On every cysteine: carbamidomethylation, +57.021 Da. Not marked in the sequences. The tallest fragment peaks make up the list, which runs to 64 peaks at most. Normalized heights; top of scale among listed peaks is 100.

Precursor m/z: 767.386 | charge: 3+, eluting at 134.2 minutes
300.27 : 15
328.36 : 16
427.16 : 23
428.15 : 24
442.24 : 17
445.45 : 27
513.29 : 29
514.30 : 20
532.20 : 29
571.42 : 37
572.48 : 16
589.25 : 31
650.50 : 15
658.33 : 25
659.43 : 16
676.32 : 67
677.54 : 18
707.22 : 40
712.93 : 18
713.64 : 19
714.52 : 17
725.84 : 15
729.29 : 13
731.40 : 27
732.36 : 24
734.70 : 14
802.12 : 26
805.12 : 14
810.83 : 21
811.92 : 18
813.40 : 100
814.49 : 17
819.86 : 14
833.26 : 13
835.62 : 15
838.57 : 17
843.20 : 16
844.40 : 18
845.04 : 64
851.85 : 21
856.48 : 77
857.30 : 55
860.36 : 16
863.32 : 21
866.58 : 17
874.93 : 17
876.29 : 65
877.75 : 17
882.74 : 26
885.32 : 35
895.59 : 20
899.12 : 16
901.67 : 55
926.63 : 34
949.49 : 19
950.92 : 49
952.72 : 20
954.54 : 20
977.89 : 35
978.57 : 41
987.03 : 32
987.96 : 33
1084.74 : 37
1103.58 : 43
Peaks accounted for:
ion	m/z
a3	300.27
y4-NH3	428.15
b5	442.24
b6	513.29
y5	532.20
y6	589.25
b13++	650.50
b7-H2O or y7-H2O	658.33
y7 or b7	676.32
b14++	707.22
b16++	813.40
b17++	856.48
b9 or b18-H2O++	876.29
b18++	885.32
b22++	1084.74
b11	1103.58
Best hit: [+42.0106]-DGIGGAYAENLPVILVSGSPNTN [about even]
Measured neutral mass: 2299.136 Da

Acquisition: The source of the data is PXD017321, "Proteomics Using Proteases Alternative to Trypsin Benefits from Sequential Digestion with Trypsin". The sample analysed here came from Schizosaccharomyces pombe OY26. Sample details: strain: oy26; material: whole cell lysate; extract: in-gel digest with AspN. The peptides result from digestion with Asp-N. Acquired on LTQ Orbitrap Elite with CID. Low-resolution MS/MS; allow 0.5 m/z on fragment masses.